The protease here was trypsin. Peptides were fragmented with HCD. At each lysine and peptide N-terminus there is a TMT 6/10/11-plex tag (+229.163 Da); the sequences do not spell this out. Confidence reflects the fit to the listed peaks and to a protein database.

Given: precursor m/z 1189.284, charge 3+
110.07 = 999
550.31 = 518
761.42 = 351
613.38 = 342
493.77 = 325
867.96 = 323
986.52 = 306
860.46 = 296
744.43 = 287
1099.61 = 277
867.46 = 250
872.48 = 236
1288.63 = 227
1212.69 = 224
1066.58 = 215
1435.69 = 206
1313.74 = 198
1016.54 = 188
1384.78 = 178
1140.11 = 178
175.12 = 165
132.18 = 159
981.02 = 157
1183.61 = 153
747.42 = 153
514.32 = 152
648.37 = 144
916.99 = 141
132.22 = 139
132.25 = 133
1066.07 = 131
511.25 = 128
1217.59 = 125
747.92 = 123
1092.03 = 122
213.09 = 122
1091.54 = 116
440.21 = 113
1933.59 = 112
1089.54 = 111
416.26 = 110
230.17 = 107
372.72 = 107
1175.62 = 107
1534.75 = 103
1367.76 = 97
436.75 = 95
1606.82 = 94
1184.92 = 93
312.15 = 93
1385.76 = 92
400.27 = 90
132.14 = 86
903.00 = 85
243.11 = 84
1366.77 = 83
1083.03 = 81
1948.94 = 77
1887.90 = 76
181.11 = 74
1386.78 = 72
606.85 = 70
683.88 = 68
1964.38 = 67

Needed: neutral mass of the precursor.
3564.830 Da; that is (m/z − 1.00728) times 3.

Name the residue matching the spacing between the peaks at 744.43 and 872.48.
Delta = 128.05; match: glutamine (Q) (residue mass 128.06).

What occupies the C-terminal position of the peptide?
Arginine, symbol R.

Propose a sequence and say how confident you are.
GLNVMQNLLTAHPDVQAVFAQNDEMALGALR
Conf.: good
Competing matches: none

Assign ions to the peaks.
110.07 imm(H)
175.12 y1
213.09 internal PD
230.17 cleaved tag
243.11 internal QN
400.27 b2
416.26 y4
440.21 internal PDVQ
511.25 internal PDVQA
514.32 b3
613.38 b4
744.43 b5
761.42 b12(2+)
860.46 y8
867.46 b14(2+)
867.96 b14(2+) M+1
872.48 b6
916.99 b15(2+)
981.02 b16(2+)
986.52 b7
1016.54 b17(2+)
1066.07 b18(2+)
1089.54 y10
1091.54 y20(2+)
1099.61 b8
1183.61 precursor-NH3(3+)
1212.69 b9
1217.59 y11
1288.63 y12
1313.74 b10
1366.77 b11-H2O
1367.76 b11-NH3
1384.78 b11
1435.69 y13
1534.75 y14

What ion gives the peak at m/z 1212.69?
Peak at m/z 1212.69, assigned b9: the first 9 residues (GLNVMQNLL), charge 1+.

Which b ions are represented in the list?
b2, b3, b4, b5, b6, b7, b8, b9, b10, b11, b12, b14, b15, b16, b17 and b18.